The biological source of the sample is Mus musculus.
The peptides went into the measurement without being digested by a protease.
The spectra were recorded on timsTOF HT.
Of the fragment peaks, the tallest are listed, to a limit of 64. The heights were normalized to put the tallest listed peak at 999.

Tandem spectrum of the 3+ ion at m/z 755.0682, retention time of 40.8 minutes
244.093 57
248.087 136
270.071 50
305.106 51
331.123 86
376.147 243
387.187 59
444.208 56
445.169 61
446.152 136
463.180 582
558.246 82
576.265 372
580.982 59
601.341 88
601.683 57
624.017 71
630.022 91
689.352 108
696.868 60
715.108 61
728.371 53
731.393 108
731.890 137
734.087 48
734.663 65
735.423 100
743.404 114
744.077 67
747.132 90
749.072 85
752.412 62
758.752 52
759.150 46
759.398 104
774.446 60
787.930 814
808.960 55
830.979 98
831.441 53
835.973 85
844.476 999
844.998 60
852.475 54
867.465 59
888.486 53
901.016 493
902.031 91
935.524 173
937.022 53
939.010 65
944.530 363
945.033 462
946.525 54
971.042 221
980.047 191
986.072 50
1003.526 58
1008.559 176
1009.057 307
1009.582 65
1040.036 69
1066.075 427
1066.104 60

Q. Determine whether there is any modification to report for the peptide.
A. None.

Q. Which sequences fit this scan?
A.
  ALSDGGKLYRTDLALILSAGDN (very high)

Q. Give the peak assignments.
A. 844.476 -> b16²⁺; 787.930 -> b15²⁺; 463.180 -> y5; 901.016 -> b17²⁺; 945.033 -> b18²⁺+i; 1066.075 -> b21²⁺; 576.265 -> y6; 944.530 -> b18²⁺; 1009.057 -> b20²⁺+i; 376.147 -> y4; 971.042 -> b19-H2O²⁺; 980.047 -> b19²⁺; 1008.559 -> b20²⁺; 935.524 -> b18-H2O²⁺; 731.890 -> b14²⁺+i; 446.152 -> y5-NH3; 248.087 -> y2; 689.352 -> y7; 731.393 -> b14²⁺; 331.123 -> int SAGD; 749.072 -> parent-H2O³⁺; 558.246 -> y6-H2O; 1040.036 -> y20²⁺; 939.010 -> y18²⁺; 445.169 -> y5-H2O; 387.187 -> b4; 244.093 -> int AGD; 444.208 -> b5; 305.106 -> y3

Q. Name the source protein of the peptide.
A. Calbindin (Calb1, P12658), residues 240 to 261.

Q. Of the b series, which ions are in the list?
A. b4, b5, b14, b15, b16, b17, b18, b19, b20 and b21.

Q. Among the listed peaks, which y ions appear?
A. y2, y3, y4, y5, y6, y7, y18 and y20.

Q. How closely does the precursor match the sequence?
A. Theoretical m/z 755.0691; mass error -1.2 ppm.